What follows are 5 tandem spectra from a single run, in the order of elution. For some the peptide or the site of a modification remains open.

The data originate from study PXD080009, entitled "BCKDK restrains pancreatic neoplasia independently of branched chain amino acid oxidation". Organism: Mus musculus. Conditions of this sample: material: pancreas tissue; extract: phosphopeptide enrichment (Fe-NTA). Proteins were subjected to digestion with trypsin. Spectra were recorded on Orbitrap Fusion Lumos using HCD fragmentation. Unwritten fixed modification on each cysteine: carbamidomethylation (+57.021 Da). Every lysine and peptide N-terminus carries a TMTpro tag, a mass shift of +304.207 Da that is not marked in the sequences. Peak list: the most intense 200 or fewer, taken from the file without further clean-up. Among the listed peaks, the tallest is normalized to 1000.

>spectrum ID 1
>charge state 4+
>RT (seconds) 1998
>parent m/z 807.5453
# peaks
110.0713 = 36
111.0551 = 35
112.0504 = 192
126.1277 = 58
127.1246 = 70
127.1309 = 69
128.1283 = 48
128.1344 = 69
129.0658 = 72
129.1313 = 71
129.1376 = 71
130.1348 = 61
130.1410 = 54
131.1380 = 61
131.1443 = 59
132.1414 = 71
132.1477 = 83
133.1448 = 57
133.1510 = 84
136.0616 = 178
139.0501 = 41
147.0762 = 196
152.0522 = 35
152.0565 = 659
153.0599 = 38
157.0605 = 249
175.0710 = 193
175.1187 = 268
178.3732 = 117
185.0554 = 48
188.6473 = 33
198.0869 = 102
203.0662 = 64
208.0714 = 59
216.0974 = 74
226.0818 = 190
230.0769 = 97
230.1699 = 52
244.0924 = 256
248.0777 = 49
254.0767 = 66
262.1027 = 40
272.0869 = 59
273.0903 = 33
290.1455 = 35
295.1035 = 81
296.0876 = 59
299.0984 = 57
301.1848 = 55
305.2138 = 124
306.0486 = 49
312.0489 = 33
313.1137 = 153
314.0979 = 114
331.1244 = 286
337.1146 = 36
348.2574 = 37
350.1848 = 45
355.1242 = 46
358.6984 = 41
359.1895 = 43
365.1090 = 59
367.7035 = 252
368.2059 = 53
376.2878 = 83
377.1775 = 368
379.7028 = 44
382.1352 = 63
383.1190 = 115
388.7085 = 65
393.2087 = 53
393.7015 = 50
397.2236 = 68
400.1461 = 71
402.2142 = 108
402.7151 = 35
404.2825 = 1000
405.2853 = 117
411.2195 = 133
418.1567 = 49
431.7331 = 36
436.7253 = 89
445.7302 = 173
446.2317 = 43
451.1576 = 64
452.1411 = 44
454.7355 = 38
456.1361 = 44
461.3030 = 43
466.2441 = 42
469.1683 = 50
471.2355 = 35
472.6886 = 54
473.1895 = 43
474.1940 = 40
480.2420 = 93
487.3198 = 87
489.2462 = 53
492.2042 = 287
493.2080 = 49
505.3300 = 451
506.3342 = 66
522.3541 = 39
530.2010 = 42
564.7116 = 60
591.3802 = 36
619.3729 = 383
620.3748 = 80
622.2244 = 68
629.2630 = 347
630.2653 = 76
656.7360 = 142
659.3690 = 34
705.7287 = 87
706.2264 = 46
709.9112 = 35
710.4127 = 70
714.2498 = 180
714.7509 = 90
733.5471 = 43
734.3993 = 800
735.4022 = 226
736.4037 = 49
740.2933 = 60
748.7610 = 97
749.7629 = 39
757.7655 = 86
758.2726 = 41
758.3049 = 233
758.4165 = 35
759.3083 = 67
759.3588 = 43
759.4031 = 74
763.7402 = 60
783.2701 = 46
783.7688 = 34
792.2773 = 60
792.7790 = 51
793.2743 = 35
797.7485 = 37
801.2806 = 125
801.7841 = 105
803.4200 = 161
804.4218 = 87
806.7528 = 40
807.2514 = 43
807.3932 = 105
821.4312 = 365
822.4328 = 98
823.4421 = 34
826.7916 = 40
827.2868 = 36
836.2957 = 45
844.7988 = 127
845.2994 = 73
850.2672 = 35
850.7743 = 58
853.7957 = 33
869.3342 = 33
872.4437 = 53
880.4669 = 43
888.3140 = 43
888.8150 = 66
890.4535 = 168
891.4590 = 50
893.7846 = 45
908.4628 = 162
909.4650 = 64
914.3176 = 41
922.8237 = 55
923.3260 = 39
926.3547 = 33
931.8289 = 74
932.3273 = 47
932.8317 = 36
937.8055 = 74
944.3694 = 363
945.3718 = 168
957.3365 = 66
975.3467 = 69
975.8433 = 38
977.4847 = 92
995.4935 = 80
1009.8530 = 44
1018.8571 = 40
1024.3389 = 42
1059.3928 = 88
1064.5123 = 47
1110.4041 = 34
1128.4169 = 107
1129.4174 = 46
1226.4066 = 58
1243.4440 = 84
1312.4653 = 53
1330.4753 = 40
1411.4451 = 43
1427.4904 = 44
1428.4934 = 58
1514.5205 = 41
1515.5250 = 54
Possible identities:
1. VTNDSSSSSSSSSSDS[Phospho]DS[Phospho]DGEEHDSDR (confidence 0.85)
Mass error: -0.6 ppm
Matched intensity: 59%
Fragment ions: y(1) = 175.1187, y(2) = 290.1455, y(3) = 377.1775, y(4) = 492.2042, y(5) = 629.2630, y(6) = 758.3049, y(8) = 944.3694, y(8)++ = 472.6886, y(9) = 1059.3928, y(9)++ = 530.2010, b(1) = 404.2825, b(2) = 505.3300, b(3) = 619.3729, b(4) = 734.3993, b(5) = 821.4312, b(6) = 908.4628, b(7) = 995.4935, y(4)-H2O = 474.1940, y(6)-H2O = 740.2933, y(7)-H2O = 869.3342, y(8)-H2O = 926.3547, y(10)-H3PO4 = 1128.4169, y(10)-H3PO4++ = 564.7116, y(11)-H3PO4 = 1243.4440, y(11)-H3PO4++ = 622.2244, y(12)-H3PO4++ = 705.7287, y(15)-H3PO4++ = 850.2672, y(16)-H3PO4++ = 893.7846, y(19)-H3PO4++ = 1024.3389, b(2)-H2O = 487.3198, b(5)-H2O = 803.4200, b(6)-H2O = 890.4535, b(7)-H2O = 977.4847, b(8)-H2O = 1064.5123, a(1) = 376.2878, a(3) = 591.3802, a(6) = 880.4669, internal SS-CO = 147.0762, internal SS-H2O = 157.0605, internal SS = 175.0710, internal DS-H2O = 185.0554, internal TN-H2O = 198.0869, internal DS = 203.0662, internal TN = 216.0974, internal ND = 230.0769, internal SSS-H2O = 244.0924, internal SSS = 262.1027, internal TND-H2O = 313.1137, internal TND = 331.1244, internal EHD = 382.1352, internal TNDS = 418.1567, internal EHDS = 469.1683, Imm-H = 110.0713, cleaved tag = 305.2138, reporter ion = 126.1277, reporter ion = 127.1246, reporter ion = 127.1309, reporter ion = 128.1283, reporter ion = 128.1344, reporter ion = 129.1313, reporter ion = 129.1376, reporter ion = 130.1348, reporter ion = 130.1410, reporter ion = 131.1380, reporter ion = 131.1443, reporter ion = 132.1414, reporter ion = 132.1477, reporter ion = 133.1448, reporter ion = 133.1510, b(1) M+1 = 405.2853, y(8)++ M+1 = 473.1895, y(4) M+1 = 493.2080, b(2) M+1 = 506.3342, b(3) M+1 = 620.3748, y(5) M+1 = 630.2653, y(12)-H3PO4++ M+1 = 706.2264, b(4) M+1 = 735.4022, b(4) M+2 = 736.4037, y(6) M+1 = 759.3083, b(5)-H2O M+1 = 804.4218, b(5) M+1 = 822.4328, b(5) M+2 = 823.4421, y(15)-H3PO4++ M+1 = 850.7743, b(6)-H2O M+1 = 891.4590, b(6) M+1 = 909.4650, y(8) M+1 = 945.3718, y(10)-H3PO4 M+1 = 1129.4174

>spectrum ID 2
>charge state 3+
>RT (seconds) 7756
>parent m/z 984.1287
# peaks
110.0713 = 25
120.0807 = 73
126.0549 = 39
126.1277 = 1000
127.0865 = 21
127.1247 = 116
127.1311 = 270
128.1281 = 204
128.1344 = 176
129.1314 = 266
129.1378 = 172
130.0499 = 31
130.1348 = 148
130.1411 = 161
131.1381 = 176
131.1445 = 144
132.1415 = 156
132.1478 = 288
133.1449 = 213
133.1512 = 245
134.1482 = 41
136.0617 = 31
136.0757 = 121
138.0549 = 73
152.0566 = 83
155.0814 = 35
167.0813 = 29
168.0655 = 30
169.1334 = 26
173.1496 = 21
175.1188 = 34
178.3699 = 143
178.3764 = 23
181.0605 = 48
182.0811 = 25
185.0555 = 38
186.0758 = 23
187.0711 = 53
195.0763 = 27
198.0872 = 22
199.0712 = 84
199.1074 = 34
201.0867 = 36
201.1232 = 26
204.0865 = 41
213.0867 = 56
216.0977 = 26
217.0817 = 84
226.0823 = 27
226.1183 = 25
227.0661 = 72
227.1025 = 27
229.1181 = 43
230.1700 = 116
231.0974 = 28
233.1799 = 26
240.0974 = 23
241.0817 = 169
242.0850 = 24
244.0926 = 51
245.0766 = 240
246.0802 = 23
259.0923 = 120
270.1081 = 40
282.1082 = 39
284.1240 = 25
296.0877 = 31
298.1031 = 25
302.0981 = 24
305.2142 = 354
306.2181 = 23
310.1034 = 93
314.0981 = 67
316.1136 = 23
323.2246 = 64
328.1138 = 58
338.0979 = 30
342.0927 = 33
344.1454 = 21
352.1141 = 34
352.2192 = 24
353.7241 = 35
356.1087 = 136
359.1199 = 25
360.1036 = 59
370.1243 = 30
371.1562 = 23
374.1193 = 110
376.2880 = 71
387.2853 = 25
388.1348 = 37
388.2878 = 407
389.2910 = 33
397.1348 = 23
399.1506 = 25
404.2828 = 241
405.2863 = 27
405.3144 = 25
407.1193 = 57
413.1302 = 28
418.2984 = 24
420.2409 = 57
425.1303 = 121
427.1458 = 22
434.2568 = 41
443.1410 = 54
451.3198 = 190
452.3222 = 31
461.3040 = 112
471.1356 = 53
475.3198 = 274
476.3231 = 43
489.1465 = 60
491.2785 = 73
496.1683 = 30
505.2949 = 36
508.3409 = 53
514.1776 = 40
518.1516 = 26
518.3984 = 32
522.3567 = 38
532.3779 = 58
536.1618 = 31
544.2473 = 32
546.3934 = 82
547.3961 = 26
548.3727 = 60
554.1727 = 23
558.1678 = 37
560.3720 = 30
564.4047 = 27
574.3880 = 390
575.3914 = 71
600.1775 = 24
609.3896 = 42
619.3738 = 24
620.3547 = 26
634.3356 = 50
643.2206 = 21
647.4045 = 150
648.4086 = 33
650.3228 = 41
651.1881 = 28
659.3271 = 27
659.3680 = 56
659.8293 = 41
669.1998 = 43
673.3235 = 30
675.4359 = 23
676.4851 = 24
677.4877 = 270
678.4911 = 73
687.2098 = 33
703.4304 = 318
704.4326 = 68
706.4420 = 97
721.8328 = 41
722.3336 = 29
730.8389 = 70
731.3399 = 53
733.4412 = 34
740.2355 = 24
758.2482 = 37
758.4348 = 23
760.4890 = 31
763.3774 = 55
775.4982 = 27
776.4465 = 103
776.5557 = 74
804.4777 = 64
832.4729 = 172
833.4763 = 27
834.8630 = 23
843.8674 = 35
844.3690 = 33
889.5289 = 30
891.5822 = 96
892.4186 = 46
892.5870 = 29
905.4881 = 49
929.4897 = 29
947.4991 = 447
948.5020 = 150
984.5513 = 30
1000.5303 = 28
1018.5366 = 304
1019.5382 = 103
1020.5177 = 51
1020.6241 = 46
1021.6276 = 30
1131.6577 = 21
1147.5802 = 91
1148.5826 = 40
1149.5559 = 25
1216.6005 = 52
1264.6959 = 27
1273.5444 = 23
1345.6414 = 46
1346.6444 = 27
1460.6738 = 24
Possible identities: no confident match

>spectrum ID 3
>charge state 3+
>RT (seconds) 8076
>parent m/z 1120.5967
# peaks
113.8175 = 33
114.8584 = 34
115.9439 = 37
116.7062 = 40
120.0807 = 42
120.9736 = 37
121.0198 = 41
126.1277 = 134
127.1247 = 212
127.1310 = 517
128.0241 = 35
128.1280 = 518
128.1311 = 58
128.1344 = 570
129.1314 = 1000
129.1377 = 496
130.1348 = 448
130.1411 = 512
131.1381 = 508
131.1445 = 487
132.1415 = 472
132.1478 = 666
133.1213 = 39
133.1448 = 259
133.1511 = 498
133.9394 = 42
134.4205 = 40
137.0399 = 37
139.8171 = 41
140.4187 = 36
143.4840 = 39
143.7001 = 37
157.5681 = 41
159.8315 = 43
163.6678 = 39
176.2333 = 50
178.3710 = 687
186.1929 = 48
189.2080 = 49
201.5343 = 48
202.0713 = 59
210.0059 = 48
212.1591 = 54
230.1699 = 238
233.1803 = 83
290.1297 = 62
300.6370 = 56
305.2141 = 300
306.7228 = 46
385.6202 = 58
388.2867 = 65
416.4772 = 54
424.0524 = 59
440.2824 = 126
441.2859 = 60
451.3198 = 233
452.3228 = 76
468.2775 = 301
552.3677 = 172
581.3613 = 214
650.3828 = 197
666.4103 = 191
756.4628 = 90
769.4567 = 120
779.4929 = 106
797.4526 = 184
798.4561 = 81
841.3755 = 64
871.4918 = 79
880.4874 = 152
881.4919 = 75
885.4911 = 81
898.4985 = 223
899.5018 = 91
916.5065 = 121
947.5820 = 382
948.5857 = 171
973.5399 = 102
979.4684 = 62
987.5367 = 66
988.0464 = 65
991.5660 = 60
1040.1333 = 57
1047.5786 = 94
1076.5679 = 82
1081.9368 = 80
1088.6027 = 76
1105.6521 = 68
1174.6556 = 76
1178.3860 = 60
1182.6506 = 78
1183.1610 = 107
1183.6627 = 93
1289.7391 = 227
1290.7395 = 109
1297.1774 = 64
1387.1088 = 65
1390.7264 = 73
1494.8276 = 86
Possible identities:
1. YLS[Phospho]FTPPEKDGFPSGTPALNTK (confidence 0.70)
2. YLSFT[Phospho]PPEKDGFPSGTPALNTK (confidence 0.25)
Fragment ions (top candidate): y(1) = 451.3198, y(2) = 552.3677, y(3) = 666.4103, y(4) = 779.4929, y(6) = 947.5820, y(8) = 1105.6521, y(10) = 1289.7391, y(17)++ = 1182.6506, b(1) = 468.2775, b(2) = 581.3613, b(3)-H3PO4 = 650.3828, b(4)-H3PO4 = 797.4526, b(5)-H3PO4 = 898.4985, a(1) = 440.2824, Imm-F = 120.0807, cleaved tag = 305.2141, reporter ion = 126.1277, reporter ion = 127.1247, reporter ion = 127.1310, reporter ion = 128.1280, reporter ion = 128.1311, reporter ion = 128.1344, reporter ion = 129.1314, reporter ion = 129.1377, reporter ion = 130.1348, reporter ion = 130.1411, reporter ion = 131.1381, reporter ion = 131.1445, reporter ion = 132.1415, reporter ion = 132.1478, reporter ion = 133.1448, reporter ion = 133.1511, a(1) M+1 = 441.2859, y(1) M+1 = 452.3228, b(4)-H3PO4 M+1 = 798.4561, b(5)-H3PO4 M+1 = 899.5018, y(6) M+1 = 948.5857, y(17)++ M+1 = 1183.1610, y(17)++ M+2 = 1183.6627, y(10) M+1 = 1290.7395

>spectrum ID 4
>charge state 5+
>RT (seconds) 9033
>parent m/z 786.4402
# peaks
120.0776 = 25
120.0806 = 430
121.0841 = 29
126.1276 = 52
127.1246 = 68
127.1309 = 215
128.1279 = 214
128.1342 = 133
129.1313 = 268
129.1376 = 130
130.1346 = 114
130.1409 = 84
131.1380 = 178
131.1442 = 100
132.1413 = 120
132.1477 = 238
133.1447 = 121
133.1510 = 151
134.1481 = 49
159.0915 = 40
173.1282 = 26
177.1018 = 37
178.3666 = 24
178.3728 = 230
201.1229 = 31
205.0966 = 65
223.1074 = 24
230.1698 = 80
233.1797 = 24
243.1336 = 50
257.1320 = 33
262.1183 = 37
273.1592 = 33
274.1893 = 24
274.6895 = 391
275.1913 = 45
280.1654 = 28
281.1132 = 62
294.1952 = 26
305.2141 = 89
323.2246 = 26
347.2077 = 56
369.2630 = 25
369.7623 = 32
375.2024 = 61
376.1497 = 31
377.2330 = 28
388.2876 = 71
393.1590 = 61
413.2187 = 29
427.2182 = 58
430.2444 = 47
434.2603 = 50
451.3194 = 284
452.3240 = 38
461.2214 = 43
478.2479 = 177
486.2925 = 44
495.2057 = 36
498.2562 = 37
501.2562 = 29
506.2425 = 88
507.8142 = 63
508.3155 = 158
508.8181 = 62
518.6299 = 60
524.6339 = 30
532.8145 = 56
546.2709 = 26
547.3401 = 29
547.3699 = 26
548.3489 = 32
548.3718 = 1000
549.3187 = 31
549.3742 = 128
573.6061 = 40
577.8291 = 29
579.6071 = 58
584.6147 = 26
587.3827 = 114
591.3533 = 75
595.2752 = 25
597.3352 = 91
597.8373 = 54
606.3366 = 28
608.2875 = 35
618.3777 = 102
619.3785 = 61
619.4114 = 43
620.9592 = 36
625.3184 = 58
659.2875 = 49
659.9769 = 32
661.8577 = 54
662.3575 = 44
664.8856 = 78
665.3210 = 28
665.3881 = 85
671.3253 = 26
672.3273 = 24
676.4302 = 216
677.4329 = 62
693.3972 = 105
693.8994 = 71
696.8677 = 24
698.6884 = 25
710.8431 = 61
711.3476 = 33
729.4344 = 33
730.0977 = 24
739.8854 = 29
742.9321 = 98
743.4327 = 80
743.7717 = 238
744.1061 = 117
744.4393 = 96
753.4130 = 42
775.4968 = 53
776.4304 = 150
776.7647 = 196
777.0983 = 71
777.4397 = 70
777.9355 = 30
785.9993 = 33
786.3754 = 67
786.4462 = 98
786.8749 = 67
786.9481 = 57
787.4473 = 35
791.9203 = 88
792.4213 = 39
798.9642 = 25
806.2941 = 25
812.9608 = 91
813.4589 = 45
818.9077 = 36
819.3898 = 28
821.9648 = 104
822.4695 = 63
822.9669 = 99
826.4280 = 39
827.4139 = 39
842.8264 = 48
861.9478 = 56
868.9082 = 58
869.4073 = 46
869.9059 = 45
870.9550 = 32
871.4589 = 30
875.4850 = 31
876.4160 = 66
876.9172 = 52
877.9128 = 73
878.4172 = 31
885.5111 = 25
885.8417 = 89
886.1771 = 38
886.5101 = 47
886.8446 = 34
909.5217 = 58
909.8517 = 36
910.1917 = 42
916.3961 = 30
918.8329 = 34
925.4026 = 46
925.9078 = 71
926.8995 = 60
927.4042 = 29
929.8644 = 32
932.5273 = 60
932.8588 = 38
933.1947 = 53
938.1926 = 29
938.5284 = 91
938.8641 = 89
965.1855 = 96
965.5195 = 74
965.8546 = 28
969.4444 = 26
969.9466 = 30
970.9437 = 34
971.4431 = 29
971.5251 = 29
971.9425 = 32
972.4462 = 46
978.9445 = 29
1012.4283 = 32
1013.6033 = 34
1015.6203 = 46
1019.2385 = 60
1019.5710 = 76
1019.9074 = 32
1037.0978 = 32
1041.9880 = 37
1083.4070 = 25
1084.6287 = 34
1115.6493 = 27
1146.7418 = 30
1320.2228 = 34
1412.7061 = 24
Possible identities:
1. FKMPS[Phospho]FGVSAPGKPSLEASLEVGAPK (confidence 0.99)
Mass error: -2.1 ppm
Matched intensity: 53%
Fragment ions: y(1) = 451.3194, y(2) = 548.3718, y(2)++ = 274.6895, y(3) = 619.4114, y(4) = 676.4302, y(5) = 775.4968, y(16)+++ = 730.0977, b(3) = 1015.6203, b(3)++ = 508.3155, b(8)++ = 791.9203, b(10)++ = 870.9550, b(13)+++ = 776.4304, b(16)+++ = 875.4850, b(5)-H3PO4++ = 591.3533, b(6)-H3PO4++ = 664.8856, b(7)-H3PO4++ = 693.3972, b(8)-H3PO4++ = 742.9321, b(9)-H2O++ = 826.4280, b(10)-H3PO4++ = 821.9648, b(10)-H2O++ = 861.9478, p^5 = 786.4462, internal SL-CO = 173.1282, internal FG-CO = 177.1018, internal SL = 201.1229, internal FG = 205.0966, internal LE = 243.1336, internal PSLE = 427.2182, internal PSLEA = 498.2562, internal PGK = 587.3827, Imm-F = 120.0806, cleaved tag = 305.2141, reporter ion = 126.1276, reporter ion = 127.1246, reporter ion = 127.1309, reporter ion = 128.1279, reporter ion = 128.1342, reporter ion = 129.1313, reporter ion = 129.1376, reporter ion = 130.1346, reporter ion = 130.1409, reporter ion = 131.1380, reporter ion = 131.1442, reporter ion = 132.1413, reporter ion = 132.1477, reporter ion = 133.1447, reporter ion = 133.1510, reporter ion = 134.1481, Imm-F M+1 = 121.0841, y(2)++ M+1 = 275.1913, y(1) M+1 = 452.3240, b(3)++ M+1 = 508.8181, y(2) M+1 = 549.3742, b(6)-H3PO4++ M+1 = 665.3881, y(4) M+1 = 677.4329, b(7)-H3PO4++ M+1 = 693.8994, b(8)-H3PO4++ M+1 = 743.4327, b(13)+++ M+1 = 776.7647, b(13)+++ M+2 = 777.0983, b(13)+++ M+3 = 777.4397, b(8)++ M+1 = 792.4213, b(10)-H3PO4++ M+1 = 822.4695, b(10)-H3PO4++ M+2 = 822.9669, b(10)++ M+1 = 871.4589

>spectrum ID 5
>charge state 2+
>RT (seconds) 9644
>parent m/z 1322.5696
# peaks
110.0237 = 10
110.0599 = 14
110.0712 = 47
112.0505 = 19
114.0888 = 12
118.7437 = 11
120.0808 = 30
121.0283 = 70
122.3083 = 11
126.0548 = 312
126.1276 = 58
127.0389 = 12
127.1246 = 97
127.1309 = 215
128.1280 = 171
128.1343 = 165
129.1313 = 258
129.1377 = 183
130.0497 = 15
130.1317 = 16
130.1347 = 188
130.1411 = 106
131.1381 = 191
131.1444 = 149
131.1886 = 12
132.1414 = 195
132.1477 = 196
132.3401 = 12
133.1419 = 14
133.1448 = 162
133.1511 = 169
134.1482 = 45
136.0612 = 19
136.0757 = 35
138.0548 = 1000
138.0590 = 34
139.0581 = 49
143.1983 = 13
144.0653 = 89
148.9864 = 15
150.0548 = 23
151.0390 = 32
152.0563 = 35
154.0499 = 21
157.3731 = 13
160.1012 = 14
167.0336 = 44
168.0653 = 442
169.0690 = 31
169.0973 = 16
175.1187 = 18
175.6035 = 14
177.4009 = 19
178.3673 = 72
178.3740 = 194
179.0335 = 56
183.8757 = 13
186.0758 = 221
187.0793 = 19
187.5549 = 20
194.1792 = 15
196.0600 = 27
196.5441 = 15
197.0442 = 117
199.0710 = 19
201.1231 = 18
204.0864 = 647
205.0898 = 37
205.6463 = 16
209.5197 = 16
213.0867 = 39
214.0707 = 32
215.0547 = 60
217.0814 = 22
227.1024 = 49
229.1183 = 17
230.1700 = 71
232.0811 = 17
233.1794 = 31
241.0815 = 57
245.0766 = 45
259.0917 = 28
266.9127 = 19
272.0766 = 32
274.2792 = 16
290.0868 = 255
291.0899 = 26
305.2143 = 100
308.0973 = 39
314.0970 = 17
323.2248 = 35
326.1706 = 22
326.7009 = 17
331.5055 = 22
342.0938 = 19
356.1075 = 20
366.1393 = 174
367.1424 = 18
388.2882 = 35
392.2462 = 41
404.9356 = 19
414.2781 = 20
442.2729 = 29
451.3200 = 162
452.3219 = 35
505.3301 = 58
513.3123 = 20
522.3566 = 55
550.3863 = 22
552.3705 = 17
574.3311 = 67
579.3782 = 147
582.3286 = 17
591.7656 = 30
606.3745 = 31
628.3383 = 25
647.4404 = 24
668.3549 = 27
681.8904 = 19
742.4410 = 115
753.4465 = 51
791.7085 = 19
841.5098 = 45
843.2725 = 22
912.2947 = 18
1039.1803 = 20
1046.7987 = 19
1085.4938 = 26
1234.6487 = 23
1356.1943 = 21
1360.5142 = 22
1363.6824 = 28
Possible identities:
1. HADGS[Phospho]FS[Phospho]DEMSTILDNLATR (confidence 0.90)
Mass error: -0.1 ppm
Matched intensity: 32%
Fragment ions: y(1) = 175.1187, y(5) = 574.3311, y(11) = 1234.6487, y(12) = 1363.6824, b(1) = 442.2729, b(2) = 513.3123, b(3) = 628.3383, a(1) = 414.2781, Imm-H = 110.0712, Imm-F = 120.0808, cleaved tag = 305.2143, reporter ion = 126.1276, reporter ion = 127.1246, reporter ion = 127.1309, reporter ion = 128.1280, reporter ion = 128.1343, reporter ion = 129.1313, reporter ion = 129.1377, reporter ion = 130.1317, reporter ion = 130.1347, reporter ion = 130.1411, reporter ion = 131.1381, reporter ion = 131.1444, reporter ion = 132.1414, reporter ion = 132.1477, reporter ion = 133.1419, reporter ion = 133.1448, reporter ion = 133.1511, reporter ion = 134.1482